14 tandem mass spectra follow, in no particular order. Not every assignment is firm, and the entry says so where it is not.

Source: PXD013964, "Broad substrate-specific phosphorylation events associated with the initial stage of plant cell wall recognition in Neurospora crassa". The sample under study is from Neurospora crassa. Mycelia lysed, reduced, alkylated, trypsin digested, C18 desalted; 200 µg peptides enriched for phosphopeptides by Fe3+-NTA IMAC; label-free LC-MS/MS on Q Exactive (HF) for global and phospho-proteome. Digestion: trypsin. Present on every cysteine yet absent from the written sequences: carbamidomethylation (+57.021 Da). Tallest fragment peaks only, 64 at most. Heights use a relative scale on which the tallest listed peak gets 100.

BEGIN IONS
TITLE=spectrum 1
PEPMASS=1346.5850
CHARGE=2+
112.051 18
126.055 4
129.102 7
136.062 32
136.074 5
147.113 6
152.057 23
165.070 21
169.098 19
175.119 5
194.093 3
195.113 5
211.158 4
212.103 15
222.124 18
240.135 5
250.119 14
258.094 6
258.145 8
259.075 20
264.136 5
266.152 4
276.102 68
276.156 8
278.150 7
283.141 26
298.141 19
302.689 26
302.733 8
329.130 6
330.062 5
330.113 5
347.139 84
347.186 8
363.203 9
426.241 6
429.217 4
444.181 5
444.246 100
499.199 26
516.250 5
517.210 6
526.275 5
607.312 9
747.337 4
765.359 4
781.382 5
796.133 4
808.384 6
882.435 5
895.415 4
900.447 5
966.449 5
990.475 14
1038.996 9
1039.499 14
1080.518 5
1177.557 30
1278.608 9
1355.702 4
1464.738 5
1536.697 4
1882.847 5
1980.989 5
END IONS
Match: M[+15.9949]QAST[+79.9663]PPPAYSSVTPNASSNYPAEK via the M+1 peak
Posterior probability: 0.90
Could also be: M[+15.9949]QAS[+79.9663]TPPPAYSSVTPNASSNYPAEK via the M+1 peak (confidence 0.05)
Modified residues: oxidation on M1 and phosphorylation on T5 | Theoretical neutral mass: 2690.1571 Da | Order not fixed by the main ion series: M1-Q2, S4-T5, P7-V13, P15-N16, S19-N20, P22-A23
Fragment matches under the best match: y1-H2O at 129.10 | Imm-Y at 136.07 | y1 at 147.11 | int PA at 169.10 | int PP at 195.11 | b2-CH4SO at 212.10 | b2-H2O at 258.09 | y2-H2O at 258.15 | b2-NH3 at 259.08 | int PPA at 266.15 | b2 at 276.10 | y2 at 276.16 | b3-CH4SO at 283.14 | int PAE at 298.14 | b3-H2O at 329.13 | b3-NH3 at 330.11 | b3 at 347.14 | int PPPA at 363.20 | y4-H2O at 426.24 | int PPAY at 429.22 | y4 at 444.25 | int PPAYS at 516.25 | b5-H3PO4 at 517.21 | y5 at 607.31 | y7 at 808.38 | y8 at 895.42 | y9 at 966.45 | y19^2 at 990.48 | y20^2 at 1039.00 | y20^2 isotope at 1039.50 | y21-H3PO4^2 at 1080.52 | y11 at 1177.56 | y12 at 1278.61

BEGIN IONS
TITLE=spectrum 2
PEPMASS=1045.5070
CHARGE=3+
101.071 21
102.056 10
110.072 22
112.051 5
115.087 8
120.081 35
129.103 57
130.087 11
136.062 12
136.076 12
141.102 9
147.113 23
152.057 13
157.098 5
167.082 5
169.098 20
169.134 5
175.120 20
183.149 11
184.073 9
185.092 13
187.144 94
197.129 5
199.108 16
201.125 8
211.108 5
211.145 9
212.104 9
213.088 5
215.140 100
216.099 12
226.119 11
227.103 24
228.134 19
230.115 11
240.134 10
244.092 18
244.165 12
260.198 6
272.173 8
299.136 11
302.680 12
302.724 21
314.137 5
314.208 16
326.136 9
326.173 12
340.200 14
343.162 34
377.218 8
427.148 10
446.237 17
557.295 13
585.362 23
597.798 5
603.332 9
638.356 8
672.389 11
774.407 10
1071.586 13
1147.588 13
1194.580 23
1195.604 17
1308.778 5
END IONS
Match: TLVQDVASTKPNKSMTGT[+79.9663]PMYMSPEVIK via the M+1 peak
Posterior probability: 0.55
Could also be: TLVQDVASTKPNKSMT[+79.9663]GTPMYMSPEVIK via the M+1 peak (confidence 0.15); TLVQDVASTKPNKS[+79.9663]MTGTPMYMSPEVIK via the M+1 peak (confidence 0.10)
Fragment matches under the best match: Imm-Q at 101.07 | Imm-E at 102.06 | y1-H2O at 129.10 | y1-NH3 at 130.09 | Imm-Y at 136.08 | y1 at 147.11 | a2 at 187.14 | b2-H2O at 197.13 | b2 at 215.14 | y2 at 260.20 | int SPE at 314.14 | b3 at 314.21 | int PEV at 326.17 | int KPN at 340.20 | int VQD at 343.16 | b5 at 557.30 | y5 at 585.36 | y10^2 at 597.80 | b6-H2O at 638.36 | y6 at 672.39 | y10 at 1194.58

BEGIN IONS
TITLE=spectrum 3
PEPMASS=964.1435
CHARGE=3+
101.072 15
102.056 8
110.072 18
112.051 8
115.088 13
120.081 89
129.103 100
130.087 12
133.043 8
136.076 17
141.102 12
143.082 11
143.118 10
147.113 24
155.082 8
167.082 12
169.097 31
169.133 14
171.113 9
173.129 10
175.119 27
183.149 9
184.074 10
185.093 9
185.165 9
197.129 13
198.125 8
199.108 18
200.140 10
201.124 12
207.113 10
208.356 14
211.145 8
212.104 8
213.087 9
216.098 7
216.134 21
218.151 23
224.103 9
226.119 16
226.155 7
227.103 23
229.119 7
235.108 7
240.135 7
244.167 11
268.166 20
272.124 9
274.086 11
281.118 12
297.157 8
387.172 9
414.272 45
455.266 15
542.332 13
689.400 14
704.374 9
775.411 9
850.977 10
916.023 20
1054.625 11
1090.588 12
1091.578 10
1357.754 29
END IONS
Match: FSSGPSNLFGAATS[+79.9663]KPAVSSNLFGAPVAK via the M+1 peak
Posterior probability: 0.30
Could also be: FSS[+79.9663]GPSNLFGAATSKPAVSSNLFGAPVAK via the M+1 peak (confidence 0.20); FSSGPS[+79.9663]NLFGAATSKPAVSSNLFGAPVAK via the M+1 peak (confidence 0.20); FSSGPSNLFGAAT[+79.9663]SKPAVSSNLFGAPVAK via the M+1 peak (confidence 0.15)
Fragment matches under the best match: Imm-F at 120.08 | y1-H2O at 129.10 | y1-NH3 at 130.09 | y1 at 147.11 | y2-H2O at 200.14 | y2-NH3 at 201.12 | a2 at 207.11 | y2 at 218.15 | int GAP at 226.12 | b2 at 235.11 | int PAV at 268.17 | y4 at 414.27 | y6 at 542.33 | y7 at 689.40 | y11 at 1090.59 | y14 at 1357.75

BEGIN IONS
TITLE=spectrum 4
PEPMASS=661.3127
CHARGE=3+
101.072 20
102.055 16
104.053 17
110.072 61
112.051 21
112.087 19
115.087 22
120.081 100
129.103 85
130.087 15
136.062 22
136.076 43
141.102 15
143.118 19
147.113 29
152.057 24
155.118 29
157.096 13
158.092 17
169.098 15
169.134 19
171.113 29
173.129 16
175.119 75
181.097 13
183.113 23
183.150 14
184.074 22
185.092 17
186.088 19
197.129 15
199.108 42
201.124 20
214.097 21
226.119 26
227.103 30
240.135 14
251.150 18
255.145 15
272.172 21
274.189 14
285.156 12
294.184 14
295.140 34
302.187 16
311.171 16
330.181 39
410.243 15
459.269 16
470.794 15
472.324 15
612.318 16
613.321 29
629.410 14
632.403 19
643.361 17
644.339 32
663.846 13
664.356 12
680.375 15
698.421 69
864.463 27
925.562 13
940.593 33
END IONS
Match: S[+79.9663]LFPEPEHVYELGVAGR via the M+2 peak
Posterior probability: 0.60
Could also be: -
Fragment matches: Imm-E at 102.06 | Imm-H at 110.07 | Imm-R-NH3 at 112.09 | Imm-F at 120.08 | Imm-Y at 136.08 | y1-NH3 at 158.09 | y1 at 175.12 | b2-H3PO4 at 183.11 | int GVAG at 285.16 | b3-H3PO4 at 330.18 | y5 at 459.27 | y12^2 at 663.85 | y8 at 864.46

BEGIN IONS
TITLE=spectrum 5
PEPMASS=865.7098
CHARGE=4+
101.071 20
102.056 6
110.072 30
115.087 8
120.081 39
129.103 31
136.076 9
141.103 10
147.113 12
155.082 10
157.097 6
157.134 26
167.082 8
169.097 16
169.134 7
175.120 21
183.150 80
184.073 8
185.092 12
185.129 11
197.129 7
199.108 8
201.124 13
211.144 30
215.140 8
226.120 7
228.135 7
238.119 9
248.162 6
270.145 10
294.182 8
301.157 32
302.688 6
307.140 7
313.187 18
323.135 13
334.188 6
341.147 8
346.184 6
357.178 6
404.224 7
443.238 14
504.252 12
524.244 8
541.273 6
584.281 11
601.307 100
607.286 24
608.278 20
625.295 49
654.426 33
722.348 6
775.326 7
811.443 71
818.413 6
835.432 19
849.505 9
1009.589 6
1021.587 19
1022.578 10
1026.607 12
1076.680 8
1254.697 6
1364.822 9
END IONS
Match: TPAGPSNPIPSSS[+79.9663]PAFATPVHPLKPFQPPVLTK via the M+2 peak
Posterior probability: 0.45
Could also be: TPAGPSNPIPSSSPAFAT[+79.9663]PVHPLKPFQPPVLTK via the M+2 peak (confidence 0.25); TPAGPSNPIPSS[+79.9663]SPAFATPVHPLKPFQPPVLTK via the M+2 peak (confidence 0.10); TPAGPSNPIPS[+79.9663]SSPAFATPVHPLKPFQPPVLTK via the M+2 peak (confidence 0.10)
Fragment matches under the best match: Imm-Q at 101.07 | Imm-H at 110.07 | Imm-F at 120.08 | y1-H2O at 129.10 | y1 at 147.11 | b2 at 199.11 | int PAG at 226.12 | y2 at 248.16 | b3 at 270.15 | int PPV at 294.18 | int PVH at 334.19 | int PAGPSN at 524.24 | b7-H2O at 607.29 | b7 at 625.30 | y6 at 654.43 | b8 at 722.35 | b9-NH3 at 818.41 | b9 at 835.43 | y15^2 at 849.51 | y9 at 1026.61 | y12 at 1364.82

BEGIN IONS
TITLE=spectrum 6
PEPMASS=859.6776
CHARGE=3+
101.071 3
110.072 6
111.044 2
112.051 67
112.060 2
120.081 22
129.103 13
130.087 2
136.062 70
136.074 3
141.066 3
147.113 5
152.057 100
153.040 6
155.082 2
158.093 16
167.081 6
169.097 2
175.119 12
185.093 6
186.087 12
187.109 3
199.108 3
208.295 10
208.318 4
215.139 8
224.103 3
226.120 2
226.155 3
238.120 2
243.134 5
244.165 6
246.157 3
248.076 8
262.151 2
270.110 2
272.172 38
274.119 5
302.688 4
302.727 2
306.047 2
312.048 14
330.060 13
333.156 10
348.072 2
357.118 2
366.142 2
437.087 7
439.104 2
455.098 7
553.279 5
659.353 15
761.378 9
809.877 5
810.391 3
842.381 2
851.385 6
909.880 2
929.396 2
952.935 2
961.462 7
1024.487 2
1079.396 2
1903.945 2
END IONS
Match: NAFGS[+79.9663]PSPGSGSGHGS[+79.9663]ASGSAPGSATAR via the M+1 peak
Posterior probability: 0.20
Could also be: NAFGS[+79.9663]PSPGSGSGHGSASGS[+79.9663]APGSATAR via the M+1 peak (confidence 0.10); NAFGS[+79.9663]PS[+79.9663]PGSGSGHGSASGSAPGSATAR via the M+1 peak (confidence 0.05); NAFGSPS[+79.9663]PGSGSGHGS[+79.9663]ASGSAPGSATAR via the M+1 peak (confidence 0.05)
Fragment matches under the best match: Imm-H at 110.07 | Imm-F at 120.08 | a2 at 158.09 | y1 at 175.12 | b2 at 186.09 | y2 at 246.16 | b3 at 333.16 | y7 at 659.35 | y21-NH3^2 at 909.88 | y11 at 961.46

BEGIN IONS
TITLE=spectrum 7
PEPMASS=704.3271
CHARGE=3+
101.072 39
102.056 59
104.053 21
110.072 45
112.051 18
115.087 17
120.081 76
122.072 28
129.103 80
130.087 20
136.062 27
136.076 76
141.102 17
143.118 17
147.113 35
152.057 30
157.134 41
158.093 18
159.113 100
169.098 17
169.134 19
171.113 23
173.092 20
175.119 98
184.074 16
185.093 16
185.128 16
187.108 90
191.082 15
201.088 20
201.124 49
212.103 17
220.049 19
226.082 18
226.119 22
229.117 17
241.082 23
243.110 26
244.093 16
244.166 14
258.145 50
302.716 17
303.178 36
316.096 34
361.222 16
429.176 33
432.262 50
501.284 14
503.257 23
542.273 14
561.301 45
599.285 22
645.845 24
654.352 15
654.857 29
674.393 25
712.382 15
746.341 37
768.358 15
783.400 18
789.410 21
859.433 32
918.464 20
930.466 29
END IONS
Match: MDS[+79.9663]LIGLNQQALNEAEQR via the M+1 peak
Posterior probability: 0.98
Could also be: -
Modified residues: phosphorylation on S3 | Theoretical neutral mass: 2108.9562 Da | Order not fixed by the main ion series: M1-Q10, N13-E14, A15-E16
Fragment matches: Imm-Q at 101.07 | Imm-E at 102.06 | Imm-M at 104.05 | y1-NH3 at 158.09 | y1 at 175.12 | y2 at 303.18 | b3-H3PO4 at 316.10 | b4-H3PO4 at 429.18 | y4 at 503.26 | b6-H3PO4 at 599.29 | y6 at 746.34 | y14-H2O^2 at 783.40 | y7 at 859.43 | y8 at 930.47

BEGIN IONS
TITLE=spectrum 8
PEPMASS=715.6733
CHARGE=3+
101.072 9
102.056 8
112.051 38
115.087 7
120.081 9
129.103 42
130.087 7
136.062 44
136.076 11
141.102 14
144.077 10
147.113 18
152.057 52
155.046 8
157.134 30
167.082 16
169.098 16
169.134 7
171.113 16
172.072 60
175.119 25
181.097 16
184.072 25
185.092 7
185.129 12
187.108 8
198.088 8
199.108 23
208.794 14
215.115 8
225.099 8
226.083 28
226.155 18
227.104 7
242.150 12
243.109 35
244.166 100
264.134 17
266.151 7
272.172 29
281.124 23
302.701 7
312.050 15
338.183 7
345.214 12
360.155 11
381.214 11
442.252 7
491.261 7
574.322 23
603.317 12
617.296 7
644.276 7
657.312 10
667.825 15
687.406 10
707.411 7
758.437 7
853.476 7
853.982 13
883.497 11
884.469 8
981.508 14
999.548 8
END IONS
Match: NGAPTIS[+79.9663]PTKS[+79.9663]ATALGATTPK via the M+1 peak
Posterior probability: 0.30
Could also be: NGAPTIS[+79.9663]PTKSAT[+79.9663]ALGATTPK via the M+1 peak (confidence 0.30); NGAPTISPT[+79.9663]KSAT[+79.9663]ALGATTPK via the M+1 peak (confidence 0.05); NGAPTISPT[+79.9663]KS[+79.9663]ATALGATTPK via the M+1 peak (confidence 0.05)
Fragment matches under the best match: y1-H2O at 129.10 | y1-NH3 at 130.09 | a2 at 144.08 | y1 at 147.11 | b2-NH3 at 155.05 | b2 at 172.07 | a3 at 215.12 | b3-H2O at 225.10 | b3-NH3 at 226.08 | y2-H2O at 226.16 | int ALG at 242.15 | b3 at 243.11 | y2 at 244.17 | y3 at 345.21 | y6 at 574.32 | y7 at 687.41 | y8 at 758.44 | y11-H3PO4 at 999.55

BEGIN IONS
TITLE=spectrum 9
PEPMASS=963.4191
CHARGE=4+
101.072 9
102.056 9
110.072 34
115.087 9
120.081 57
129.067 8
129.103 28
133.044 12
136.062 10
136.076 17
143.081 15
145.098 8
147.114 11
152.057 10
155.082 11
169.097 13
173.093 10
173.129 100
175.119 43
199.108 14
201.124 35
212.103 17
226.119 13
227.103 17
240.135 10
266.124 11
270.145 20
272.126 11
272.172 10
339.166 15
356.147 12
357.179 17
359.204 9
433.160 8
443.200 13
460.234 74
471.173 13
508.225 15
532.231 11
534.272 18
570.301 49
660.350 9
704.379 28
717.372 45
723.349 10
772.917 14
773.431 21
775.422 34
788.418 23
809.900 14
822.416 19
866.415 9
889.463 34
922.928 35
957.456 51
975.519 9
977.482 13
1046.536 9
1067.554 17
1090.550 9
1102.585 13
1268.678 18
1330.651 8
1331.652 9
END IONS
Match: not identified

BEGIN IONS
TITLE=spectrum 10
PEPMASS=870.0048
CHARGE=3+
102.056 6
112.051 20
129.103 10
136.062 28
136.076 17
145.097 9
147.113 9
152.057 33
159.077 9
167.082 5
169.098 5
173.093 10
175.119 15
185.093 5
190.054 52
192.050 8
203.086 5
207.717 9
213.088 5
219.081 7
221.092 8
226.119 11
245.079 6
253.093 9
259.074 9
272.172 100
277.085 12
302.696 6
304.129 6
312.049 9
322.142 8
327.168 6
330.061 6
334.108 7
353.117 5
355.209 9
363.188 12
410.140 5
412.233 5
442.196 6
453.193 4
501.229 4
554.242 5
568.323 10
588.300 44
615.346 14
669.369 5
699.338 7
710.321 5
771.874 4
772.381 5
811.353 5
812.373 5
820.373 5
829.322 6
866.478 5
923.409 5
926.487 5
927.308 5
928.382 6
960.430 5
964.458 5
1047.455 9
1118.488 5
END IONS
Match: TAVS[+79.9663]EDEDVEM[+15.9949]ADASDEQPQTDK via the M+2 peak
Posterior probability: 0.85
Could also be: T[+79.9663]AVSEDEDVEM[+15.9949]ADASDEQPQTDK via the M+2 peak (confidence 0.05)
Modified residues: phosphorylation on S4 and oxidation on M11 | Theoretical neutral mass: 2604.9898 Da | Order not fixed by the main ion series: T1-A2, V3-D8, V9-D13, D16-Q18, P19-Q20, T21-D22
Fragment matches under the best match: Imm-E at 102.06 | y1-H2O at 129.10 | a2 at 145.10 | y1 at 147.11 | b2 at 173.09 | y3 at 363.19 | y5 at 588.30 | y6-NH3 at 699.34 | b8-H3PO4 at 829.32 | b8 at 927.31 | b9-H3PO4 at 928.38 | y8 at 960.43 | y9 at 1047.46 | y10 at 1118.49

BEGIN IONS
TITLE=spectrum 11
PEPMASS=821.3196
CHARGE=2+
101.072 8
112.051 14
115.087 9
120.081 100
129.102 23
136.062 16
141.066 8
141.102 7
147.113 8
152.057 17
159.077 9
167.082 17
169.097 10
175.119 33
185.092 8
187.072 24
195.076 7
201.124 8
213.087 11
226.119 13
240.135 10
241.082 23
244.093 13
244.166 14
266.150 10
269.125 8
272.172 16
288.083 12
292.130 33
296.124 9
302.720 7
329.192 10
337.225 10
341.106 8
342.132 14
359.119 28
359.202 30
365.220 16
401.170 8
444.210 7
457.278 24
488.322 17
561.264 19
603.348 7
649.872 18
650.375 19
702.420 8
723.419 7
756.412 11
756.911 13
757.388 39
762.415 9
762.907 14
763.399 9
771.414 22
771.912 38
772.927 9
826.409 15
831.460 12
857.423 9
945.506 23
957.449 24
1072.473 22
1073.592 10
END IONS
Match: ADGDIDMS[+79.9663]PVSDSPR
Posterior probability: 0.90
Could also be: -
Modified residues: phosphorylation on S8 | Theoretical neutral mass: 1640.6389 Da | Order not fixed by the main ion series: A1-D2, I5-S8, P9-V10, S11-D12
Fragment matches: a2 at 159.08 | y1 at 175.12 | b2 at 187.07 | b3 at 244.09 | y2 at 272.17 | int DGD at 288.08 | b4-H2O at 341.11 | b4 at 359.12 | y3 at 359.20 | int DGDI at 401.17 | y5 at 561.26 | y7 at 757.39 | y8-H3PO4 at 826.41 | y9-H3PO4 at 957.45 | y10-H3PO4 at 1072.47

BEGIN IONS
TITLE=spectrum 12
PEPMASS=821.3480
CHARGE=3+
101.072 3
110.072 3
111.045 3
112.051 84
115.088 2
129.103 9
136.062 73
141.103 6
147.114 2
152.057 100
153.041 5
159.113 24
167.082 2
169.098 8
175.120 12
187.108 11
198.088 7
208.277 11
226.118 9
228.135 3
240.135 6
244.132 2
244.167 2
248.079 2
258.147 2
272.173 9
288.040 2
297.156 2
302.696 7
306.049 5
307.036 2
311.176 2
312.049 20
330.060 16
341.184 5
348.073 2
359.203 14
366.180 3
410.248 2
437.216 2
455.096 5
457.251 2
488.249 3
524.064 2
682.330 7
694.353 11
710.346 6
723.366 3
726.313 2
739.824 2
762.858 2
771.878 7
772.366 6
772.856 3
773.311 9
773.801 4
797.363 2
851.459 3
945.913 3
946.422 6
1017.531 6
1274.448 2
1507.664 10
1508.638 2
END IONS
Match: SVAGSAPAAEAGNDEAS[+79.9663]VDGHEPSR via the M+1 peak
Posterior probability: 0.90
Could also be: -
Modified residues: phosphorylation on S17 | Theoretical neutral mass: 2460.0191 Da | Order not fixed by the main ion series: S1-V2, G4-V18, G20-H21, P23-S24
Fragment matches: Imm-H at 110.07 | a2 at 159.11 | b2-H2O at 169.10 | y1 at 175.12 | b2 at 187.11 | b3-H2O at 240.14 | b3 at 258.15 | b4-H2O at 297.16 | y3 at 359.20 | y4 at 488.25 | y6 at 682.33 | b9-H2O at 694.35 | y14-H3PO4^2 at 726.31 | y7 at 797.36 | y19-H3PO4^2 at 945.91 | y19-H3PO4^2 isotope at 946.42

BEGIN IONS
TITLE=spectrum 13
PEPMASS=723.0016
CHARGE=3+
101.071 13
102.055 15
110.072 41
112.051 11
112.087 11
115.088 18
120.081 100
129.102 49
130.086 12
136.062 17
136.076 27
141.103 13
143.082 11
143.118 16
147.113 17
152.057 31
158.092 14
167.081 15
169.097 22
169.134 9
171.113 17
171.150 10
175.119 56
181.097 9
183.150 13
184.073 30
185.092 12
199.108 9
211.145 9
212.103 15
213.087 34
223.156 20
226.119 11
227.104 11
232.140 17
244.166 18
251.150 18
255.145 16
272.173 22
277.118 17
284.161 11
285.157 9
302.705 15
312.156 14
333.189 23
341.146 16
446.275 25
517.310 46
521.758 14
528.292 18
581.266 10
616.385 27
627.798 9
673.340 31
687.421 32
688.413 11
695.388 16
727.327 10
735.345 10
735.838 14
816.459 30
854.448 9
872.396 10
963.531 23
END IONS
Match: NSSPS[+79.9663]PNEPDVFEAVALSAR
Posterior probability: 0.55
Could also be: NSS[+79.9663]PSPNEPDVFEAVALSAR (confidence 0.20); NS[+79.9663]SPSPNEPDVFEAVALSAR (confidence 0.15)
Fragment matches under the best match: Imm-E at 102.06 | Imm-R-NH3 at 112.09 | Imm-F at 120.08 | y1-NH3 at 158.09 | y1 at 175.12 | b2-H2O at 184.07 | int PDV at 312.16 | y3 at 333.19 | int PNE at 341.15 | y4 at 446.28 | y5 at 517.31 | y6 at 616.39 | y7 at 687.42 | y8 at 816.46 | y9 at 963.53

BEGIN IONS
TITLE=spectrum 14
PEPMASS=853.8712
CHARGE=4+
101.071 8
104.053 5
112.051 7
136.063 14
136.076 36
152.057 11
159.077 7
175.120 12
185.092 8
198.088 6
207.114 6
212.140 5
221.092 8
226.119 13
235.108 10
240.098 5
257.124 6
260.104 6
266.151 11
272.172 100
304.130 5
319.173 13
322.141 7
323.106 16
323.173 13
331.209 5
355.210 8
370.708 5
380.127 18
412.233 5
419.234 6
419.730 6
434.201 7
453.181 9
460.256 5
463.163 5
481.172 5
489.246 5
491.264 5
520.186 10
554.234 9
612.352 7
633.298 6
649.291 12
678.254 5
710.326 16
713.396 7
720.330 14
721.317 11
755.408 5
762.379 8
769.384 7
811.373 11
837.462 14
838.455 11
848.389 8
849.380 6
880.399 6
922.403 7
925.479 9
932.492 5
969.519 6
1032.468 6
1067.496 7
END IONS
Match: YAT[+79.9663]PPAPQPS[+79.9663]TSRPPSGLDGQNPSQSAENGSR via the M+1 peak
Posterior probability: 0.15
Could also be: YAT[+79.9663]PPAPQPSTS[+79.9663]RPPSGLDGQNPSQSAENGSR via the M+1 peak (confidence 0.10); YAT[+79.9663]PPAPQPSTSRPPS[+79.9663]GLDGQNPSQSAENGSR via the M+1 peak (confidence 0.10); YAT[+79.9663]PPAPQPST[+79.9663]SRPPSGLDGQNPSQSAENGSR via the M+1 peak (confidence 0.05)
Fragment matches under the best match: Imm-Q at 101.07 | Imm-Y at 136.08 | y1 at 175.12 | a2 at 207.11 | b2 at 235.11 | y3 at 319.17 | y6 at 633.30 | y7 at 720.33 | y8 at 848.39 | prec-NH3^4 at 849.38 | y10 at 1032.47